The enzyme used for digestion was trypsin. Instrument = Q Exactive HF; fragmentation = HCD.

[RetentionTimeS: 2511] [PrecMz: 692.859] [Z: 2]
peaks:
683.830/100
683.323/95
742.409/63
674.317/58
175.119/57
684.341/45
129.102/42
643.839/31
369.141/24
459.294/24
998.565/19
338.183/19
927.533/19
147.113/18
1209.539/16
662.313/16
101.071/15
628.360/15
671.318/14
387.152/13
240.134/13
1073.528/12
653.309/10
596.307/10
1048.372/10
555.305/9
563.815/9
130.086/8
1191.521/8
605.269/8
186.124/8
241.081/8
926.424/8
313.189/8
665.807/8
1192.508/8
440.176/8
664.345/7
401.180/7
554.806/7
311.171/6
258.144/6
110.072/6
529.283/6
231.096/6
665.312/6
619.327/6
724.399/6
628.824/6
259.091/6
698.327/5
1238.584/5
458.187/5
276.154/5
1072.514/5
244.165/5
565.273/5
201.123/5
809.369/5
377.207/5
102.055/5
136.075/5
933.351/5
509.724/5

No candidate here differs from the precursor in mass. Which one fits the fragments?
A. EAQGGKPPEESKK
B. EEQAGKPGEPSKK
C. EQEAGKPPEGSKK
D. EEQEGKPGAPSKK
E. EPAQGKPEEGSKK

The peptide is EEQAGKPGEPSKK (B).

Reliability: 99%
Annotated peaks: 742.409 -> y7, 684.341 -> p-17(2+), 129.102 -> y1-18, 369.141 -> b3-18, 459.294 -> y4, 998.565 -> y10, 927.533 -> y9, 147.113 -> y1, 101.071 -> Imm-Q, 387.152 -> b3, 596.307 -> int. PGEPSK, 555.305 -> y11-17(2+), 563.815 -> y11(2+), 130.086 -> y1-17, 241.081 -> b2-18, 926.424 -> b9, 313.189 -> int. PSK, 440.176 -> b4-18, 554.806 -> y11-18(2+), 231.096 -> a2, 619.327 -> y12-18(2+), 724.399 -> y7-18, 259.091 -> b2, 458.187 -> b4, 102.055 -> a1